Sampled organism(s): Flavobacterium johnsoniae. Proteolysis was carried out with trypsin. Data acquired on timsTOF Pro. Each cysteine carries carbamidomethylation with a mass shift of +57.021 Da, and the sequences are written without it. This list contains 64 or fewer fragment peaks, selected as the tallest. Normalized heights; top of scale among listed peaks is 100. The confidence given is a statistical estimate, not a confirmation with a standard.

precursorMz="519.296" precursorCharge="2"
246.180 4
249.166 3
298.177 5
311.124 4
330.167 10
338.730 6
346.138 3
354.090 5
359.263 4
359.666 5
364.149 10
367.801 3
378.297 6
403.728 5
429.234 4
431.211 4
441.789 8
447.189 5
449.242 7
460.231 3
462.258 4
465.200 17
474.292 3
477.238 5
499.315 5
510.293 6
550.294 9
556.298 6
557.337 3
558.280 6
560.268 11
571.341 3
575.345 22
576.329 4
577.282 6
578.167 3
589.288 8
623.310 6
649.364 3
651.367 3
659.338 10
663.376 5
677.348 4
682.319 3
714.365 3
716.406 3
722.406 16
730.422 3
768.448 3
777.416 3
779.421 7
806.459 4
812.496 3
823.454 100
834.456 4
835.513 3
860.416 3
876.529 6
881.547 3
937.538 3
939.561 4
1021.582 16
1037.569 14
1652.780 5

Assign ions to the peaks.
[(246.180, "y2+ +VK"), (359.263, "y3+ +L"), (474.292, "y4+ +D"), (575.345, "y5+ +T"), (722.406, "y6+ +F"), (823.454, "y7+ +T"), (298.177, "b3-H2O+"), (510.293, "prec-H2O++"), (330.167, "internal TDL"), (346.138, "internal FTD-H2O"), (364.149, "internal FTD"), (429.234, "internal TDLV"), (465.200, "internal TFTD")]

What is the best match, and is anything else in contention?
* TITFTDLVK 99%

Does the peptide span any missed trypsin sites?
There are none.

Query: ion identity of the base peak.
Assignment for m/z 823.454: y7+, i.e. the last 7 residues (TFTDLVK), charge 1+.